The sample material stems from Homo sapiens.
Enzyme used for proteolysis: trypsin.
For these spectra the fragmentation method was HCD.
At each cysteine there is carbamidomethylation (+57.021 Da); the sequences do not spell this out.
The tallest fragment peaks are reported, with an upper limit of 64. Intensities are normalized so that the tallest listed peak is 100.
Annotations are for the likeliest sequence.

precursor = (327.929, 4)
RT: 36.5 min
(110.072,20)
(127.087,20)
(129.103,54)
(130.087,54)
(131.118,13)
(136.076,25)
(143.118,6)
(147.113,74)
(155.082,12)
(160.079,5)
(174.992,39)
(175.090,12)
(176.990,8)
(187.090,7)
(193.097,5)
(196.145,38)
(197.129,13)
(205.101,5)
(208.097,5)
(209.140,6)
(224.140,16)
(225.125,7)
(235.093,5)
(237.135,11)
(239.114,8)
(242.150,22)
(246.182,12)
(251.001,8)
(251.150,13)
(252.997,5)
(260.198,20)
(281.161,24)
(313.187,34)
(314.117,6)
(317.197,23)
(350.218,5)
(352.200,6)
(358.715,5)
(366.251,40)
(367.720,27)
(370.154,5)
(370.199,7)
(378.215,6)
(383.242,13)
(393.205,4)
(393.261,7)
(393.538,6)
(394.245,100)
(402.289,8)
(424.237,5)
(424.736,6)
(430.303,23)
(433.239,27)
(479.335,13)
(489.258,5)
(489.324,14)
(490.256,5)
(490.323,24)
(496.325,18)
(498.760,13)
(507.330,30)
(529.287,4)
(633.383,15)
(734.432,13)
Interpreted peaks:
147.11 y(1)
246.18 y(2)
383.24 y(3)
496.33 y(4)
633.38 y(5)
317.20 y(5)^2+
734.43 y(6)
367.72 y(6)^2+
433.24 y(7)^2+
498.76 y(8)^2+
242.15 b(2)
313.19 b(3)
129.10 y(1)-H2O
130.09 y(1)-NH3
358.72 y(6)-H2O^2+
424.24 y(7)-H2O^2+
224.14 b(2)-H2O
225.13 b(2)-NH3
350.22 LHV internal
352.20 THL internal
370.15 MTH internal
489.26 THLH internal
110.07 H immonium
Candidates: {"LQAMMTHLHVK": 0.99}
Elemental formula: C57H97N17O14S2
Theoretical neutral mass: 1307.6842 Da
Bond coverage: 9 of 10
Protein: Forkhead box protein P1 (FOXP1, Q9H334)
Residues: 362-372